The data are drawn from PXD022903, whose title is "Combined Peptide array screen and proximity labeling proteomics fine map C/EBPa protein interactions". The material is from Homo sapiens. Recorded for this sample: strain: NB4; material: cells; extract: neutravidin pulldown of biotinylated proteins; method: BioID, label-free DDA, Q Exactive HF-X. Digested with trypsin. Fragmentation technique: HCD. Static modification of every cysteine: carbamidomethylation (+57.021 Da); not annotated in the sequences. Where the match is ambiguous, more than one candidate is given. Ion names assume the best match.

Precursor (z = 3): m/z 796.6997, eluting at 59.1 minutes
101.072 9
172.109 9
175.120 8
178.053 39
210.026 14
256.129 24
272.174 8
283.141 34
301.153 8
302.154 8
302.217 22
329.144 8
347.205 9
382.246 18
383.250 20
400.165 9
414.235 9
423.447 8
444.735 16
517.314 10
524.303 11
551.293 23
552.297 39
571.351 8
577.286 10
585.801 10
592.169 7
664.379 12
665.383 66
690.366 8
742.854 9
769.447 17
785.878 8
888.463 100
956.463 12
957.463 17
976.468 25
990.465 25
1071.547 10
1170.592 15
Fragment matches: 888.463 [y_8], 283.141 [PGQ internal], 444.735 [y_8++], 1170.592 [y_11], 585.801 [y_11++], 577.286 [y_11-NH3++], 101.072 [immonium Q], 400.165 [PGMN internal], 175.120 [y_1], 690.366 [y_6], 329.144 [SSPG internal], 272.174 [y_2]
Peptide matches: {"MNSPSQSSPGMNPGQPTSMLSPR": "weak"}
Neutral mass: 2387.077 Da